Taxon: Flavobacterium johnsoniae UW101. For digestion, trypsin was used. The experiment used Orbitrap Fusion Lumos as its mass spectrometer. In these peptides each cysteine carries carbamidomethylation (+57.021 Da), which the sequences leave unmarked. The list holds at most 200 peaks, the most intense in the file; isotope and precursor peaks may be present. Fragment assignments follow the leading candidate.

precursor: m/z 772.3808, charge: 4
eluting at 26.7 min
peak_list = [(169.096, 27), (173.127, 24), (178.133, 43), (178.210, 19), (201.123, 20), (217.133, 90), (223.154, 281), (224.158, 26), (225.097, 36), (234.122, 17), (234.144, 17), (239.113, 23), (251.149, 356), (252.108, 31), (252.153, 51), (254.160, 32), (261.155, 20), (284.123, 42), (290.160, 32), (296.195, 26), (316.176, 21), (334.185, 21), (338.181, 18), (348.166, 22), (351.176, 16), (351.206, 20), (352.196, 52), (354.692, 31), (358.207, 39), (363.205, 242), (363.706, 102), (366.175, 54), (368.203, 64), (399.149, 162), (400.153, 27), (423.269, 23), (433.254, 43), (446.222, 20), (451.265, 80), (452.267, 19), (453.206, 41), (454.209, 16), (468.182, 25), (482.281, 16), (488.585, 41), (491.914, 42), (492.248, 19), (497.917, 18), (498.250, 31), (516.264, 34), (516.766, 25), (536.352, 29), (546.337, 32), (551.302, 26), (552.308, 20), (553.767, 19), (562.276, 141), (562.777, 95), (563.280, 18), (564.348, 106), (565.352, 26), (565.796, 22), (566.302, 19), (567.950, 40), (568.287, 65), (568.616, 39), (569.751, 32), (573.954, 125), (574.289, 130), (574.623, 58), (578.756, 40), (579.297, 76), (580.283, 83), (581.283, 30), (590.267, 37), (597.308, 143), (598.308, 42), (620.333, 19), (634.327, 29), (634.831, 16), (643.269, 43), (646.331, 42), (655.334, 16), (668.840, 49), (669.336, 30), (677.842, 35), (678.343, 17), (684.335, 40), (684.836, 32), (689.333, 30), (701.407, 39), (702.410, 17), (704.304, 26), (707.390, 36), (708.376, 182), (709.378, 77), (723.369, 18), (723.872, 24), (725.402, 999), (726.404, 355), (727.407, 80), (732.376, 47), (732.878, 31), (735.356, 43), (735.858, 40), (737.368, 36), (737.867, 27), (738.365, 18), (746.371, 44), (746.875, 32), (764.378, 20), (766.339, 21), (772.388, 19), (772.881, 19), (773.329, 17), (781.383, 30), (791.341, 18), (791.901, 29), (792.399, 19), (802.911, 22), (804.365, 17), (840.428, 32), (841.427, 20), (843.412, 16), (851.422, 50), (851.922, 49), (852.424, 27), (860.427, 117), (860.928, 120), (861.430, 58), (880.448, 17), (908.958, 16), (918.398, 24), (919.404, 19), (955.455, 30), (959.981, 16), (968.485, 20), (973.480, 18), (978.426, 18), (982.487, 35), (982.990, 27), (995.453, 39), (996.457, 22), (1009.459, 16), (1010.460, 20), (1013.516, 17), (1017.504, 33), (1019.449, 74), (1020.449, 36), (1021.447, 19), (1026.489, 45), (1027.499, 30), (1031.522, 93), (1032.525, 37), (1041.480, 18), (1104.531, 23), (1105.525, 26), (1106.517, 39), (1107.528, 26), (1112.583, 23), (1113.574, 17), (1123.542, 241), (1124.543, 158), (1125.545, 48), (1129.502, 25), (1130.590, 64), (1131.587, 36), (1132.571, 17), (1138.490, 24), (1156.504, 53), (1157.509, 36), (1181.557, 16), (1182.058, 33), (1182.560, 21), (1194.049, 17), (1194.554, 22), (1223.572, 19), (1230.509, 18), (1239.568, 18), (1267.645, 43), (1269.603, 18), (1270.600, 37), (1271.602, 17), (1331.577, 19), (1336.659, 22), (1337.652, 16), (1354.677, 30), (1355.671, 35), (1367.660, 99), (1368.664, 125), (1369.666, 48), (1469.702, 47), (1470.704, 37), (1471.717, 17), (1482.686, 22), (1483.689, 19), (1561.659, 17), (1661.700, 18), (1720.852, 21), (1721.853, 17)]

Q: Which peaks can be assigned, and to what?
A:
y2+ +NK 261.155
y3+ +P 358.207
y6+ +PRN 725.402
y6++ 363.205
y7+ +D 840.428
y8+ +D 955.455
y9+ +A 1026.489
y10+ +P 1123.542
y10++ 562.276
y11+ +F 1270.600
y12+ +P 1367.660
y12++ 684.335
y13+ +D 1482.686
b2+ +HL 251.149
b3+ +T 352.196
b4+ +V 451.265
b5+ +L 564.348
b6+ +H 701.407
b6++ 351.206
b9+ +TND 1031.522
b9++ 516.264
b10+ +V 1130.590
b10++ 565.796
b11+ +H 1267.645
b11++ 634.327
b12+ +S 1354.677
b12++ 677.842
b13++ +H 746.371
b13+++ 497.917
b14++ +I 802.911
b15++ +D 860.427
b15+++ 573.954
b16++ +P 908.958
b17++ +F 982.487
b17+++ 655.334
b21++ 1181.557
y6-NH3+ 708.376
y6-NH3++ 354.692
y9-NH3+ 1009.459
y10-H2O+ 1105.525
y10-NH3+ 1106.517
y10-NH3++ 553.767
b3-H2O+ 334.185
b4-H2O+ 433.254
b4-H2O++ 217.133
b5-H2O+ 546.337
b9-H2O+ 1013.516
b10-H2O+ 1112.583
b12-H2O+ 1336.659
b12-H2O++ 668.840
b13-H2O++ 737.368
b15-H2O++ 851.422
b17-H2O++ 973.480
a2+ 223.154
a4+ 423.269
a5+ 536.352
internal PA 169.096
internal TV-CO 173.127
internal TV 201.123
internal HS 225.097
internal HT 239.113
internal PR 254.160
internal PAD 284.123
internal SHI 338.181
internal HID 366.175
internal PRN 368.203
internal PADD 399.149
internal SHID 453.206
internal HTND 468.182
internal PRNPN 579.297
internal PFPADD 643.269
a2+ isotope 224.158
b2+ isotope 252.153
y6++ isotope 363.706
internal PADD isotope 400.153
b4+ isotope 452.267
internal SHID isotope 454.209
b13+++ isotope 498.250
b9++ isotope 516.766
y10++ isotope 562.777
y10++ 2nd isotope 563.280
b5+ isotope 565.352
b10++ isotope 566.302
b15+++ isotope 574.289
b15+++ 2nd isotope 574.623
b11++ isotope 634.831
b12-H2O++ isotope 669.336
b12++ isotope 678.343
y12++ isotope 684.836
b6+ isotope 702.410
y6-NH3+ isotope 709.378
y6+ isotope 726.404
y6+ 2nd isotope 727.407
b13-H2O++ isotope 737.867
b13-H2O++ 2nd isotope 738.365
b13++ isotope 746.875
y7+ isotope 841.427
b15-H2O++ isotope 851.922
b15-H2O++ 2nd isotope 852.424
b15++ isotope 860.928
b15++ 2nd isotope 861.430
b17++ isotope 982.990
y9+ isotope 1027.499
b9+ isotope 1032.525
y10-NH3+ isotope 1107.528
y10+ isotope 1124.543
y10+ 2nd isotope 1125.545
b10+ isotope 1131.587
b21++ isotope 1182.058
b21++ 2nd isotope 1182.560
y11+ isotope 1271.602
b12-H2O+ isotope 1337.652
b12+ isotope 1355.671
y12+ isotope 1368.664
y12+ 2nd isotope 1369.666
y13+ isotope 1483.689

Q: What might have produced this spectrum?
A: HLTVLHTNDVHSHIDPFPADDPRNPNK
Reliability: confident, 99%

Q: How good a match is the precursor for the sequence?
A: The theoretical value, m/z 772.3852, yields a relative error of -5.7 ppm.

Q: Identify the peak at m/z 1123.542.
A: Ion y10+ is the peak at m/z 1123.542: the last 10 residues (PADDPRNPNK), charge 1+.

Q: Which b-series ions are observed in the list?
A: b2, b3, b4, b5, b6, b9, b10, b11, b12, b13, b14, b15, b16, b17 and b21.